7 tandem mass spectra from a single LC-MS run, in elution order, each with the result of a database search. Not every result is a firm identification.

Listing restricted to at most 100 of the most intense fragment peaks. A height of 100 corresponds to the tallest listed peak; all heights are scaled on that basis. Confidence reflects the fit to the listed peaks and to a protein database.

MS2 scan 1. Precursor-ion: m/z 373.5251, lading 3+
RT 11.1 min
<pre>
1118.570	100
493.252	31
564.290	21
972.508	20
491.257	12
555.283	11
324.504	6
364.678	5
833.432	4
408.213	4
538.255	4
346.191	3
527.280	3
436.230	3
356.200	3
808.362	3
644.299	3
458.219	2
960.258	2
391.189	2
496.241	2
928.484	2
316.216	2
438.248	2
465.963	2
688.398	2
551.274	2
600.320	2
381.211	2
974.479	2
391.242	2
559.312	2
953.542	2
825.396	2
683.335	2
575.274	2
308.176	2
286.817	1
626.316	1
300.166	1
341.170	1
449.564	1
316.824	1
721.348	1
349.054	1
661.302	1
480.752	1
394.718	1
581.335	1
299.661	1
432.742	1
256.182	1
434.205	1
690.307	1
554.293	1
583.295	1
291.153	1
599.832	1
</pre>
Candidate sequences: {"HRNFAGNRF": "very likely"}
Theoretical neutral mass: 1117.5530 Da
Protein match: ATP-dependent RNA helicase A (DHX9, Q08211)
Organism: Homo sapiens
Ions assigned: b3-NH3+ (391.189); b3+ (408.213); y3+ (436.230); y8++ (491.257); y4+ (493.252); a4+ (527.280); b4-NH3+ (538.255); b4+ (555.283); y5+ (564.290); b5+ (626.316); b6+ (683.335); y7-NH3+ (808.362); y7+ (825.396); precursor+ (1118.570)

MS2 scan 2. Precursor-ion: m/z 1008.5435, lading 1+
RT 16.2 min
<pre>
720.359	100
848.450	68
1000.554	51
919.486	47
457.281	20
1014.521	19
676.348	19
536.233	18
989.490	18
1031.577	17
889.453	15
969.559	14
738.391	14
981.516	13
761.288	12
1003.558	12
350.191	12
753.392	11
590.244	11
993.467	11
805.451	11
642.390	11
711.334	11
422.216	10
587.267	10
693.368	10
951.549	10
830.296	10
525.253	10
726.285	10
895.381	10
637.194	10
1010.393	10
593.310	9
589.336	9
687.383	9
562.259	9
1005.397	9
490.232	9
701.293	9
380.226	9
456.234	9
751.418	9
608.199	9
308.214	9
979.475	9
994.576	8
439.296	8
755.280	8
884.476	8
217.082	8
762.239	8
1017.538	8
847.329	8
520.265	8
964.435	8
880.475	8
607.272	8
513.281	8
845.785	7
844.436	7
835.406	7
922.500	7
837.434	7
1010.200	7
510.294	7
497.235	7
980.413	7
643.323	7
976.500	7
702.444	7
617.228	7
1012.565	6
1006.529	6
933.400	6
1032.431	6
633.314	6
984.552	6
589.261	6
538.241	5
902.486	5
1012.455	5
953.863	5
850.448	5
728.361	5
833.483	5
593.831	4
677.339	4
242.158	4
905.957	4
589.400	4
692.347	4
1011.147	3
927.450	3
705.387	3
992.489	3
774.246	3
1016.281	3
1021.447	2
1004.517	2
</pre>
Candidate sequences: {"KEYDALKAA": "very likely"}
Theoretical neutral mass: 1007.5288 Da
Protein match: Leucine-rich repeat-containing protein 59 (LRRC59, Q96AG4)
Organism: Homo sapiens
Ions assigned: b4+ (536.233); b5-H2O+ (589.261); b5-NH3+ (590.244); b5+ (607.272); b6+ (720.359); b7+ (848.450); b8+ (919.486)

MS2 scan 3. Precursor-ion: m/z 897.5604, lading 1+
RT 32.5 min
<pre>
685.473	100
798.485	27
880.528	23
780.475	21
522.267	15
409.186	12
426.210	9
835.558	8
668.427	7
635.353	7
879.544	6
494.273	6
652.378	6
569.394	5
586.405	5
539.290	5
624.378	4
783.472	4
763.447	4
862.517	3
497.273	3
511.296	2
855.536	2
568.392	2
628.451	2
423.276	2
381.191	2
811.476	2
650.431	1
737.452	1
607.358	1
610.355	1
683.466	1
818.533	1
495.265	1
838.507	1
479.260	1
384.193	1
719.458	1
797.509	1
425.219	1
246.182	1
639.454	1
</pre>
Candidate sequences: {"PDGRIIKV": "very likely"}
Theoretical neutral mass: 896.5444 Da
Protein match: Actin-related protein 2 (ACTR2, P61160)
Organism: Homo sapiens
Ions assigned: y2+ (246.182); b4-NH3+ (409.186); b4+ (426.210); a5+ (511.296); b5-NH3+ (522.267); b5+ (539.290); a6+ (624.378); y5+ (628.451); b6-NH3+ (635.353); b6+ (652.378); y6+ (685.473); b7-NH3+ (763.447); b7+ (780.475); y7-NH3+ (783.472); precursor-H2O+ (879.544); precursor-NH3+ (880.528)

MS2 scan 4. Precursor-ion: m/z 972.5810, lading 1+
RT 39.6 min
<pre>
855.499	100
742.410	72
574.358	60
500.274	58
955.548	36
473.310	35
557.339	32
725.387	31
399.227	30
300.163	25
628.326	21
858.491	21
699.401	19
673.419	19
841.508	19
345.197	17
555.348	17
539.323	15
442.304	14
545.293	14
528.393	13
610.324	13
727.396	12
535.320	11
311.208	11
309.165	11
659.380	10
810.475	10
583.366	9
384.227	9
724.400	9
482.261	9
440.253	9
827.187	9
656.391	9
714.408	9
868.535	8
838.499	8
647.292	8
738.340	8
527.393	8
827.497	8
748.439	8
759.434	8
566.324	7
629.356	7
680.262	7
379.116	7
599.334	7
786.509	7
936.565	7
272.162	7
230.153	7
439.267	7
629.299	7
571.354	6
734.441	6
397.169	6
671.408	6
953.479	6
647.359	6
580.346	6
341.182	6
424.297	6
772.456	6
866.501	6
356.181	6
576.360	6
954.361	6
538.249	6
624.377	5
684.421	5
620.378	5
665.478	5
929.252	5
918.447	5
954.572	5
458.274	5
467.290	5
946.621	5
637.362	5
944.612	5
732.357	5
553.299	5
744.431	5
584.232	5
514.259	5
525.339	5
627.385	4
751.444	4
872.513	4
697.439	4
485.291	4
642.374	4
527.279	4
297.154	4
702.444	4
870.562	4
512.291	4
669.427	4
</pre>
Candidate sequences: {"DALVTKNLV": "very likely"}
Theoretical neutral mass: 971.5651 Da
Protein match: rRNA 2'-O-methyltransferase fibrillarin (FBL, P22087)
Organism: Homo sapiens
Ions assigned: int. TK (230.153); a3+ (272.162); b3+ (300.163); b4+ (399.227); int. LVTK (442.304); y4+ (473.310); b5-H2O+ (482.261); b5+ (500.274); y5-NH3+ (557.339); y5+ (574.358); y6-NH3+ (656.391); y6+ (673.419); a7+ (714.408); b7-H2O+ (724.400); b7-NH3+ (725.387); b7+ (742.410); y7+ (786.509); a8+ (827.497); b8+ (855.499); precursor-H2O+ (954.572); precursor-NH3+ (955.548)

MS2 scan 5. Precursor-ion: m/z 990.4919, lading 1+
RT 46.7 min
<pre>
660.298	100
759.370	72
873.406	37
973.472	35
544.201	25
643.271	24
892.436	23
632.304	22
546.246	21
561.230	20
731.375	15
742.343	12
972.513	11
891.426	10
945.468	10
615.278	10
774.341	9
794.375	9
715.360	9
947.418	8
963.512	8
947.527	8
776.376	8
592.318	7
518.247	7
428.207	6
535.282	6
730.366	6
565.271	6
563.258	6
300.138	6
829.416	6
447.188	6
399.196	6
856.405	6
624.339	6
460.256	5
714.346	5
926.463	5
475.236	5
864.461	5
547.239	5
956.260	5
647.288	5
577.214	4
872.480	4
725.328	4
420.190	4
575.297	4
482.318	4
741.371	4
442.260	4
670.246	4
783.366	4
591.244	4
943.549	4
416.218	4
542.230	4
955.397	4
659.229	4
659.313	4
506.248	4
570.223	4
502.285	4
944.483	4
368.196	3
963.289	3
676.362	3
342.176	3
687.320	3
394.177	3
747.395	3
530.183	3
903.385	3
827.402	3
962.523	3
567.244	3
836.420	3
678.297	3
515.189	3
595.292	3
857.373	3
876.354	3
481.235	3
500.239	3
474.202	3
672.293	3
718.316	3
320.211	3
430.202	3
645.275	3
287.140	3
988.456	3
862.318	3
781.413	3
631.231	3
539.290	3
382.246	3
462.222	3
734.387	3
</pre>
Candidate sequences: {"VPSDFNVNV": "very likely"}
Theoretical neutral mass: 989.4818 Da
Protein match: Keratin, type I cytoskeletal 23 (KRT23, Q9C075)
Organism: Homo sapiens
Ions assigned: b4+ (399.196); y4-NH3+ (428.207); int. PSDF (447.188); int. FNVN (475.236); b5+ (546.246); int. PSDFN (561.230); y5-NH3+ (575.297); y5+ (592.318); a6+ (632.304); b6-NH3+ (643.271); b6+ (660.298); a7+ (731.375); b7-H2O+ (741.371); b7-NH3+ (742.343); b7+ (759.370); y7-H2O+ (776.376); y7+ (794.375); b8-NH3+ (856.405); b8+ (873.406); y8+ (891.426); precursor-H2O+ (972.513); precursor-NH3+ (973.472)

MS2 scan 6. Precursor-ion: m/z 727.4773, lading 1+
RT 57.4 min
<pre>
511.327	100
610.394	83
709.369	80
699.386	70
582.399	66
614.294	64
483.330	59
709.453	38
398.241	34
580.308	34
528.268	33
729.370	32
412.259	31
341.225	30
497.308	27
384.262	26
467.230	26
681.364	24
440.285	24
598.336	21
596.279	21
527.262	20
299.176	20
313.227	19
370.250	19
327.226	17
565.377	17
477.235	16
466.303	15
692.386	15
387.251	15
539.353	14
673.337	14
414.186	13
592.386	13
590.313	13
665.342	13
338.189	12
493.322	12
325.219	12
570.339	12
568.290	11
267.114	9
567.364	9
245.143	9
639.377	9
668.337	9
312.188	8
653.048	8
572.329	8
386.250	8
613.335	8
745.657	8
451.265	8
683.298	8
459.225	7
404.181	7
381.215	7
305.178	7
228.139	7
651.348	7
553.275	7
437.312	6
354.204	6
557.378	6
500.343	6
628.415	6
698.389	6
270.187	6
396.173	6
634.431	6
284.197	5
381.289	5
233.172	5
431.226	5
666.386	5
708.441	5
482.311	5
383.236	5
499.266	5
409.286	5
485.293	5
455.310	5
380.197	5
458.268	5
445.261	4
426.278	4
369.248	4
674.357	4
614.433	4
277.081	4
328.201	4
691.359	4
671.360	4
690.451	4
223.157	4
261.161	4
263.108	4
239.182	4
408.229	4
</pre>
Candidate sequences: {"VAGIGLVV": "likely", "NILGLVV": "long shot", "GGLLVAVV": "long shot"}
The fragments do not clearly separate these candidates.
Ions assigned (top candidate): b3+ (228.139); int. GLV (270.187); int. IGL (284.197); int. AGIG (299.176); a4+ (313.227); b4+ (341.225); y4-H2O+ (369.248); a5+ (370.250); y4+ (387.251); b5+ (398.241); a6+ (483.330); b6-H2O+ (493.322); y5+ (500.343); b6+ (511.327); y6+ (557.378); a7+ (582.399); b7-H2O+ (592.386); b7+ (610.394); y7+ (628.415); precursor-H2O+ (709.453)

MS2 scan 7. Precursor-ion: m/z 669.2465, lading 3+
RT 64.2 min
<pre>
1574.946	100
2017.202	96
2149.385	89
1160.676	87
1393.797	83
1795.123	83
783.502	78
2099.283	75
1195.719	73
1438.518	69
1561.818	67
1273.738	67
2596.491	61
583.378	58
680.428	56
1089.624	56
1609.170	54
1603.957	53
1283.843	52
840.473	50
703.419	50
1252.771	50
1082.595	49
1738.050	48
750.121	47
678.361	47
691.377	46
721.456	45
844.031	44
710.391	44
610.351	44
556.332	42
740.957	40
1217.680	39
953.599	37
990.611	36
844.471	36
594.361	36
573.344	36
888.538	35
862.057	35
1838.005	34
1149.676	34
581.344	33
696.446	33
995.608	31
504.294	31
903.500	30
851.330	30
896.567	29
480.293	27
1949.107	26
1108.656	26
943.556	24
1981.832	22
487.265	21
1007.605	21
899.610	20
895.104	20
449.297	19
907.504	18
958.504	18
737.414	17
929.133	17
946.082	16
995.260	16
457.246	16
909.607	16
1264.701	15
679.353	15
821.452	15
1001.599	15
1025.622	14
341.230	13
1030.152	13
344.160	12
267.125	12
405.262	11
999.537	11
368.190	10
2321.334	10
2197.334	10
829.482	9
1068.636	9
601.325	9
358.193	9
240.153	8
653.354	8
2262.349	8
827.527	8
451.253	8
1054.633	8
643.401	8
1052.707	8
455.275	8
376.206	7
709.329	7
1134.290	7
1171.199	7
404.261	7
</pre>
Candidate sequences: no reliable match

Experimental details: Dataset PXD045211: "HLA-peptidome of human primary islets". The sample analysed here came from Homo sapiens. The study asks how interferon-alpha changes the HLA class I peptide repertoire presented by pancreatic beta cells, relevant to type 1 diabetes. This dataset holds the validation arm: HLA-I-bound peptides eluted from untreated primary human islet preparations from two non-diabetic donors, each injected twice. Recorded for this sample: material: pancreatic islets; clinical group: non-diabetic donor; treatment: none (untreated); extract: HLA class I-bound peptides (W6/32 immunoprecipitation). Keep in mind that nobody digested this sample with a protease before measuring it. What were the spectra measured on? timsTOF SCP.